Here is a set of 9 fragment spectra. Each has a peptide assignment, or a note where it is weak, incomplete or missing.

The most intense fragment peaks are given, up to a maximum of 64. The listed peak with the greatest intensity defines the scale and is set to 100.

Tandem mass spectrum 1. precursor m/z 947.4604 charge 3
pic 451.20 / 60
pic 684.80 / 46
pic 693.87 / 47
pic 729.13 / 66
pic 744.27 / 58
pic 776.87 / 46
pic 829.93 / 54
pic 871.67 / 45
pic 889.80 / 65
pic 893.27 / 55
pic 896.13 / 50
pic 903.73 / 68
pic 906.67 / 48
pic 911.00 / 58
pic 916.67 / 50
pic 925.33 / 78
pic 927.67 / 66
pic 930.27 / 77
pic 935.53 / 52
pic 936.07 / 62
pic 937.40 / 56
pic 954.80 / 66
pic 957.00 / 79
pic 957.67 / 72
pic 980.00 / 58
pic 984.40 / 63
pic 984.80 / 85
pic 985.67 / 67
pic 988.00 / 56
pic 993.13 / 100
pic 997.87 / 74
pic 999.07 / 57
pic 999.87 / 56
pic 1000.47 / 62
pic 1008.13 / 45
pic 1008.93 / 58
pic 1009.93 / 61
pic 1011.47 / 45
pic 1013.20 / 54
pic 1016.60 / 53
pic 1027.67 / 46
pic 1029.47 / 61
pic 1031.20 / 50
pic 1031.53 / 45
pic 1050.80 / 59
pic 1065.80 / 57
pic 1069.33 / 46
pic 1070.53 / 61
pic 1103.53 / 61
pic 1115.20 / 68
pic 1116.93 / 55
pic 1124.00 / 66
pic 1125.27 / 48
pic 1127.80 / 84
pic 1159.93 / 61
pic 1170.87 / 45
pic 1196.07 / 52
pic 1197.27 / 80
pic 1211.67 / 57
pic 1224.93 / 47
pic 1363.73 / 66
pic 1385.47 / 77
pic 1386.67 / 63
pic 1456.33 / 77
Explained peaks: 1000.47: b17^2; 1029.47: y11; 1211.67: b7; 906.67: b15^2
Peptide matches:
1) [TMTpro]-YIE[Methyl]LFLNSTPGGGSGMGGSGMGGYGR, 0.30

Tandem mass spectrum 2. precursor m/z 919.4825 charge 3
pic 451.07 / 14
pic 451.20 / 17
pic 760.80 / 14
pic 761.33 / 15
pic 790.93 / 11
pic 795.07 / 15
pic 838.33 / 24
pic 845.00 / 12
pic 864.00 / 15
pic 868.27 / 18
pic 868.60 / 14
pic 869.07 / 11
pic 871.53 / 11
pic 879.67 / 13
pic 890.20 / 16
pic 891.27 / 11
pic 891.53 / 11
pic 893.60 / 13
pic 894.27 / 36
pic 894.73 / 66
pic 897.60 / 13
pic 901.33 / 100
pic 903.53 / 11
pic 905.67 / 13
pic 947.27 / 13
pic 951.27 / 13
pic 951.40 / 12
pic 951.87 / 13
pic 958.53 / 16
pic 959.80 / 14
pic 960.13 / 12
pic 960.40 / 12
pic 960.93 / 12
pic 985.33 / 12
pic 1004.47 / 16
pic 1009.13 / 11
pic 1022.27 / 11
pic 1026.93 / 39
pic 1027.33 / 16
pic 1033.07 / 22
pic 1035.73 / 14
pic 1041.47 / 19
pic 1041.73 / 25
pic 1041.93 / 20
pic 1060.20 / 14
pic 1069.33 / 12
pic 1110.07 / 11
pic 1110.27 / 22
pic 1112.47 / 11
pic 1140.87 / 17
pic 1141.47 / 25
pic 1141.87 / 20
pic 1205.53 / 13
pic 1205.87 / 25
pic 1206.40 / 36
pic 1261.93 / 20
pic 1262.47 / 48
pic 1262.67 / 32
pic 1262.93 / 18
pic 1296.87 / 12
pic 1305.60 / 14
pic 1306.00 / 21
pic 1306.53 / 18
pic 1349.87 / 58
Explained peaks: 894.73: b13-H2O^2; 1262.47: b19^2; 1205.87: b18^2; 1041.73: b15^2; 838.33: y7; 1306.00: b20^2; 868.27: b12^2; 1004.47: y9-H2O; 960.13: b14^2; 951.40: y8; 1296.87: b20-H2O^2; 871.53: b5-NH3; 903.53: b13^2
Peptide matches:
1) [TMTpro]-LDNLQQEIDFLTALYQAELSQ, 0.60

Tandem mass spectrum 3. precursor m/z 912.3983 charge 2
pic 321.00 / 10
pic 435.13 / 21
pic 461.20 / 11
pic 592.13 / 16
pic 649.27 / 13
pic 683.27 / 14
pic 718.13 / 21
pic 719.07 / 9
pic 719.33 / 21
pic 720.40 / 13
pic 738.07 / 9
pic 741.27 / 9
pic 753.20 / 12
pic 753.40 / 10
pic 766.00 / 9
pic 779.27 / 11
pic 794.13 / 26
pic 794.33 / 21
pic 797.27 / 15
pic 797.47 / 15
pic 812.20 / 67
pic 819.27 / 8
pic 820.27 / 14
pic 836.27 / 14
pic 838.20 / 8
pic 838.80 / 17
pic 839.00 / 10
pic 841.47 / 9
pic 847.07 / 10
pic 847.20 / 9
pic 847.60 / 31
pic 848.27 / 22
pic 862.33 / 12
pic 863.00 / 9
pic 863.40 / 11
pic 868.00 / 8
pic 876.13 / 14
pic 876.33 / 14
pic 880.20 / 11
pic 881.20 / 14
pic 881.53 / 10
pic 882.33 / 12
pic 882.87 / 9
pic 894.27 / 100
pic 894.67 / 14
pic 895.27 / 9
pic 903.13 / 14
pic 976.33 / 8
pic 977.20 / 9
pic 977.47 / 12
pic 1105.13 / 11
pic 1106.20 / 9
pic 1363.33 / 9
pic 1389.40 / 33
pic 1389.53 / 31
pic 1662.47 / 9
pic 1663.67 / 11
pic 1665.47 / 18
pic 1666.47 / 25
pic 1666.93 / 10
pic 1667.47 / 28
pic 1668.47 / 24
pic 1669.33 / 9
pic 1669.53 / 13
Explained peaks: 1389.40: b10; 847.60: y7; 848.27: b5; 719.33: b4; 435.13: y3; 718.13: y6; 820.27: a5; 720.40: b4 iso1; 977.47: b6; 1105.13: y9; 461.20: b2; 839.00: b12^2; 1363.33: y11; 719.07: y6 iso1; 1106.20: y9 iso1; 976.33: y8
Peptide matches:
1) [TMTpro]-GVEEEEEDGE[Dehydrated]MRE, 0.45
2) [TMTpro]-GVEEEEED[Dehydrated]GEMRE, 0.40
The doubt is over which residue is modified.
Protein's organism: Homo sapiens

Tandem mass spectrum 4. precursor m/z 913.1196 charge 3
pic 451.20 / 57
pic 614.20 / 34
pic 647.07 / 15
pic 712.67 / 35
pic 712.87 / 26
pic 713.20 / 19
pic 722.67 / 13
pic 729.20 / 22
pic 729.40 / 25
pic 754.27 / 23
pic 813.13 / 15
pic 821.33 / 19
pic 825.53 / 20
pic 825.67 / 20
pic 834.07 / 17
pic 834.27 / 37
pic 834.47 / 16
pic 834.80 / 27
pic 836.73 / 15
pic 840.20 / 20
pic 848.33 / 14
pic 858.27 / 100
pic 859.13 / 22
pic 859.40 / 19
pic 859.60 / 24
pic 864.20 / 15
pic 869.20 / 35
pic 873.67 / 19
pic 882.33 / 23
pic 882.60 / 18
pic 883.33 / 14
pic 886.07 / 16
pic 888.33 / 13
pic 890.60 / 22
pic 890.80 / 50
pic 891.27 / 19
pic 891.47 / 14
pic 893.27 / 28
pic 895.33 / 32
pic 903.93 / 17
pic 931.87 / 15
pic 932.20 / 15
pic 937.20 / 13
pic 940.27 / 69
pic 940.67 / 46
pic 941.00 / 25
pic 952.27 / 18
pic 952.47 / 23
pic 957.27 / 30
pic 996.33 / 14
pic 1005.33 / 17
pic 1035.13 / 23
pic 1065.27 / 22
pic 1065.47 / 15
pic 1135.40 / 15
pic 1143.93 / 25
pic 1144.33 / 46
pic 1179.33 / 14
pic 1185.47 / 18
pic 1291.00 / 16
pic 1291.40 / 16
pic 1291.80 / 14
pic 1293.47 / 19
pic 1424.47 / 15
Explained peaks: 858.27: y4; 940.27: b14^2; 451.20: y1; 890.80: b13^2; 1144.33: b17^2; 834.27: b12^2; 712.67: b10^2; 614.20: y2; 957.27: y5; 893.27: y12^2; 729.40: y3; 952.47: b6; 1065.27: b7; 859.13: y4 iso1; 840.20: y4-H2O; 1293.47: b9; 1185.47: y7; 647.07: b9^2; 836.73: y11^2; 1424.47: b10; 1179.33: b8; 722.67: y9^2
Peptide matches:
1) [TMTpro]-TSQN[Deamidated]SELNNMQDLVEDYK[TMTpro], 0.65
2) [TMTpro]-TSQ[Deamidated]NSELNNMQDLVEDYK[TMTpro], 0.25
The doubt is over which residue is modified.
Protein's organism: Homo sapiens

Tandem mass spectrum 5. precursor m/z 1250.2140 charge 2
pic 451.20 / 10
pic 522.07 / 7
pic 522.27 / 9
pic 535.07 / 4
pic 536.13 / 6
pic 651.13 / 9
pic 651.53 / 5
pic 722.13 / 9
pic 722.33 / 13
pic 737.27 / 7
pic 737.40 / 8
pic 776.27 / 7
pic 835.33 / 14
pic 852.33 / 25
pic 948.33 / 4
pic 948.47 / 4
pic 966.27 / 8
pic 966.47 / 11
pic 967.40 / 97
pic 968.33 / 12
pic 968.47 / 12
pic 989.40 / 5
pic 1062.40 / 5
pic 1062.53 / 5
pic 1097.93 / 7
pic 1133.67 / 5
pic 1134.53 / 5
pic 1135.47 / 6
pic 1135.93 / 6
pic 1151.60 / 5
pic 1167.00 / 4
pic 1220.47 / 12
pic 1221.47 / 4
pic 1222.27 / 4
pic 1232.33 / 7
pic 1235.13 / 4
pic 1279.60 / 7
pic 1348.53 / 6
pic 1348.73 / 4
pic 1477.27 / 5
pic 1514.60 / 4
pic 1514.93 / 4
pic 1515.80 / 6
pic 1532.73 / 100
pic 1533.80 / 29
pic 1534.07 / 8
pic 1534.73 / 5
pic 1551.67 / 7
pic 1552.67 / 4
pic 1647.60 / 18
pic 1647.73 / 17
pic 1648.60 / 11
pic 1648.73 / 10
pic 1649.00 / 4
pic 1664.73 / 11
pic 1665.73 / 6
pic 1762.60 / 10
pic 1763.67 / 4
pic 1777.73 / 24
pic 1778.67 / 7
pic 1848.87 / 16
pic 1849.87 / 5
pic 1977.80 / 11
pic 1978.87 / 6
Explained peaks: 1532.73: y12; 967.40: b3; 1533.80: y12 iso1; 852.33: b2; 1777.73: b11; 1647.60: y13; 1848.87: b12; 835.33: y5 or b2-NH3; 722.33: y4; 1220.47: y9; 968.33: b3 iso1; 1664.73: b10; 1977.80: b13; 1762.60: y14; 451.20: y1; 522.27: y2; 651.13: y3; 737.40: b1; 1551.67: b9; 1778.67: b11 iso1; 1279.60: b6; 1978.87: b13 iso1; 1665.73: b10 iso1; 1515.80: y12-NH3; 1062.40: y7; 1849.87: b12 iso1; 1134.53: b5-NH3; 1151.60: b5; 1763.67: y14 iso1; 1552.67: b9 iso1; 1221.47: y9 iso1; 948.47: y6; 1514.60: y12-H2O
Peptide matches:
1) [TMTpro]-K[TMTpro]DDPSQSANLLAEAK[TMTpro], 0.99
Share of listed intensity explained: 71%
Backbone bonds with an ion: 12 of 14
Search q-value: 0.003
Protein's organism: Staphylococcus aureus
Termini: one end was not made by the enzyme
Order taken from the database: P4-S5, S7-A8

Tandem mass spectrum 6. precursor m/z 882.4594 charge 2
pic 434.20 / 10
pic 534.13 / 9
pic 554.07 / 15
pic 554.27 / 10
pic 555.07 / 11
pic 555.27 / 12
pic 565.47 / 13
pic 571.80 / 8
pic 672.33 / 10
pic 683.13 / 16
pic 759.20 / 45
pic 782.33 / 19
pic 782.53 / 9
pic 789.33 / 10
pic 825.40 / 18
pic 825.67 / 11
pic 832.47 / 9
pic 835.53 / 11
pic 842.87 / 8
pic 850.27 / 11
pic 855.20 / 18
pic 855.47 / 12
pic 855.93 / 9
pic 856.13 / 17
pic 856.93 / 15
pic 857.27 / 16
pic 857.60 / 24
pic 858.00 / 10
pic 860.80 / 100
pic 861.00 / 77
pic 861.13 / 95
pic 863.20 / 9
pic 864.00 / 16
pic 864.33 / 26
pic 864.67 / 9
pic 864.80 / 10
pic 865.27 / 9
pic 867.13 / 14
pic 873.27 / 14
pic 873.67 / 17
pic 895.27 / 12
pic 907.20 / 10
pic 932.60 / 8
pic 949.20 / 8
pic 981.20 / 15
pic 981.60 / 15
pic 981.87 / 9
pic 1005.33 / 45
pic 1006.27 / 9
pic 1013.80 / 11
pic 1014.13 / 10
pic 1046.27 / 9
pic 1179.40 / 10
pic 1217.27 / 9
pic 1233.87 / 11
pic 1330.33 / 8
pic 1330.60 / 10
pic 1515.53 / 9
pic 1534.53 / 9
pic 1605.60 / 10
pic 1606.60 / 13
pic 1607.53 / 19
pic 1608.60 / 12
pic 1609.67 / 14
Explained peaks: 759.20: y7; 1005.33: b5; 873.67: parent-H2O^2; 1330.60: y11; 434.20: b1; 789.33: b3; 672.33: y6; 1006.27: b5 iso1
Peptide matches:
1) [TMTpro]-ELK[Glutaryl]TDSSPNQAR, 0.40

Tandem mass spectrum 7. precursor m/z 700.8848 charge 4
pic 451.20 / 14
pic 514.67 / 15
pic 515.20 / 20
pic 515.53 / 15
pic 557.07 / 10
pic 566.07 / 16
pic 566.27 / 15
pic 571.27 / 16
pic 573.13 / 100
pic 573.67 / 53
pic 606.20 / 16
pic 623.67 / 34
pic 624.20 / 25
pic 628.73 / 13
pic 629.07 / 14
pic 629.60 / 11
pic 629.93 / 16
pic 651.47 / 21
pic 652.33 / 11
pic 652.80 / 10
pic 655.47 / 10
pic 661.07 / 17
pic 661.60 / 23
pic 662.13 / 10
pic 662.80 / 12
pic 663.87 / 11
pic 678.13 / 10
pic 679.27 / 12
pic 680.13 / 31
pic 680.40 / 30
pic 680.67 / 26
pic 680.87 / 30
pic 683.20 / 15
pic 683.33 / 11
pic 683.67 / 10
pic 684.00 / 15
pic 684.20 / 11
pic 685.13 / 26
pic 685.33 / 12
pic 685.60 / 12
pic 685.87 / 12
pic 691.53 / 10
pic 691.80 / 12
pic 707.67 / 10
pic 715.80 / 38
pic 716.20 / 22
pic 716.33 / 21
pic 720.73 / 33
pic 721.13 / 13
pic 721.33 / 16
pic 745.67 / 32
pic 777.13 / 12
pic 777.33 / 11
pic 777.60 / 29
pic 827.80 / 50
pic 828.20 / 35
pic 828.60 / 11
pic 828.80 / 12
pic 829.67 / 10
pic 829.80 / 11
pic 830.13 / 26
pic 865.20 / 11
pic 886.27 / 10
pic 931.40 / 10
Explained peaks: 573.13: y11^2; 827.80: b12^2; 715.80: y14^2; 623.67: y12^2; 680.13: y13^2; 830.13: y16^2
Peptide matches:
1) [TMTpro]-FQIGDYLDIAITPPNRAPPPSGR at M+1, 0.90
Share of listed intensity explained: 23%
Backbone bonds with an ion: 5 of 22
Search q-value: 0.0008
Protein's organism: Homo sapiens
Order taken from the database: F1-L7, D8-I9, P13-R23

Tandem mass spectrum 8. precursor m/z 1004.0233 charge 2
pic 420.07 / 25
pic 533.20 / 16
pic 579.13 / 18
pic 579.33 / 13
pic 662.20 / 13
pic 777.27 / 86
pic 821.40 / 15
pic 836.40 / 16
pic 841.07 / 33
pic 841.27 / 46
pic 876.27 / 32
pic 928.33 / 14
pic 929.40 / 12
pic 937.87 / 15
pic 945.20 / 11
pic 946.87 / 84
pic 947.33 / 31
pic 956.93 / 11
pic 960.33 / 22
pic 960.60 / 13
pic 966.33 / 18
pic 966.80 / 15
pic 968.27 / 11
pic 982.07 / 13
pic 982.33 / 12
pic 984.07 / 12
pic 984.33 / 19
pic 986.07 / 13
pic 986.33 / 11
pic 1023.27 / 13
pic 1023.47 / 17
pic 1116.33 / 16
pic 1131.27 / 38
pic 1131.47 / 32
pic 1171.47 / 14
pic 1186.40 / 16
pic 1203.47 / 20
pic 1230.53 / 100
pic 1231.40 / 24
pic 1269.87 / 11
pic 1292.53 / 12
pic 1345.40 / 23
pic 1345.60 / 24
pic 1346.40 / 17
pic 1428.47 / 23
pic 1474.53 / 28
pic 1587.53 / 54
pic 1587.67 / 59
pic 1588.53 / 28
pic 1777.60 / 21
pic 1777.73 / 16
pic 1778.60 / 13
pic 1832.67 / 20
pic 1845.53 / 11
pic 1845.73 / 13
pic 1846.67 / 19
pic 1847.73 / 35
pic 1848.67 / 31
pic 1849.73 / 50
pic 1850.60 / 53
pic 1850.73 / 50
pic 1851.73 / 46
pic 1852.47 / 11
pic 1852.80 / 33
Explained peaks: 1230.53: y9; 777.27: b4; 1587.67: y12; 1131.27: y8; 876.27: b5; 1474.53: y11; 1588.53: y12 iso1; 420.07: b1; 1345.60: y10; 1231.40: y9 iso1; 1428.47: b8; 1832.67: b12; 984.33: y7; 966.33: y7-H2O; 579.13: y5; 1023.47: b6; 533.20: b2; 1186.40: b7; 821.40: y6; 662.20: b3
Peptide matches:
1) [TMTpro]-DIEDVFYK[Glutaryl]YGAIR, 0.90
Share of listed intensity explained: 38%
Backbone bonds with an ion: 9 of 12
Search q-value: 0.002
Protein's organism: Homo sapiens
Order taken from the database: Y9-I12

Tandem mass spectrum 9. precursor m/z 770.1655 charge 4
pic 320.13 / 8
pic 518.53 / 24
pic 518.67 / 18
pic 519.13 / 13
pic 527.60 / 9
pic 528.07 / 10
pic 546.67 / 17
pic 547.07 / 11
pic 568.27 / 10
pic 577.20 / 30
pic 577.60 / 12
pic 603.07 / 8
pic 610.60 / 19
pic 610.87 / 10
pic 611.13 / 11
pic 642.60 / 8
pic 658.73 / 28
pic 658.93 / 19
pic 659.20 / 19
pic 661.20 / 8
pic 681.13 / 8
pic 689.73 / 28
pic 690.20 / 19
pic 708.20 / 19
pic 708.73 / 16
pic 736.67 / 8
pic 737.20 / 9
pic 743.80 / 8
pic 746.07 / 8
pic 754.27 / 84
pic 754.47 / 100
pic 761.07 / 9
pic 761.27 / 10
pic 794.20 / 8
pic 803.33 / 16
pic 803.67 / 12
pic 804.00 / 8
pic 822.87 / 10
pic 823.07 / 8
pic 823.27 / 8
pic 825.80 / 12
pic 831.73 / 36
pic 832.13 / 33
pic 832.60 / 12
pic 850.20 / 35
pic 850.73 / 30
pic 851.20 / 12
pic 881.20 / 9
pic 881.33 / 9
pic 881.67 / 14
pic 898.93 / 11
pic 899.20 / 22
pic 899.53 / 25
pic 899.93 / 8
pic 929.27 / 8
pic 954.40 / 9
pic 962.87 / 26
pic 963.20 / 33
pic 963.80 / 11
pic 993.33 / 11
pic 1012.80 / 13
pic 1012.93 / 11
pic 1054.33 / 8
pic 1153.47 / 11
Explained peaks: 831.73: y14^2; 850.20: b12^2; 963.20: y16^2; 577.20: b7^2; 518.53: y6^2; 690.20: y11^2; 658.93: b8^2; 803.33: y13^2; 881.67: y15^2; 1012.80: y17^2; 547.07: y7^2; 1153.47: b7; 528.07: b6^2; 610.87: y9^2; 794.20: b11^2; 603.07: y5; 642.60: y16^3; 823.07: y14-H2O^2; 1054.33: b6
Peptide matches:
1) [TMTpro]-YGGETK[Glutaryl]VYVGNLGTGAGK[TMTpro]GELER, 0.75

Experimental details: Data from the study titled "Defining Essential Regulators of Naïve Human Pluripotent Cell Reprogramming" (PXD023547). The sample analysed here came from Homo sapiens. The study identifies regulators of human primed-to-naïve pluripotent stem cell reprogramming using a genome-wide CRISPR screen. The mass spectrometry part uses qPLEX-RIME to compare chromatin-bound interactors of the PRC1.3 subunit PCGF3 in primed cells, primed cells after 48 hours in 5i/L/A reprogramming medium, naïve cells and primed cells lacking PCGF3/5, multiplexed with TMT 16-plex. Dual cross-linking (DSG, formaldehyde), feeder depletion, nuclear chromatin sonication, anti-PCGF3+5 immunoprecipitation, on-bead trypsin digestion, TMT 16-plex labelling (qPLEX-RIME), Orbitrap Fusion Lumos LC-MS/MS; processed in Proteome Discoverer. Conditions of this sample: material: pluripotent stem cell chromatin; extract: anti-PCGF3+5 chromatin immunoprecipitation (RIME). For digestion, trypsin was used. Spectra were recorded on Orbitrap Fusion Lumos using CID fragmentation. Fragments were measured at unit resolution, so match them within 0.5 m/z.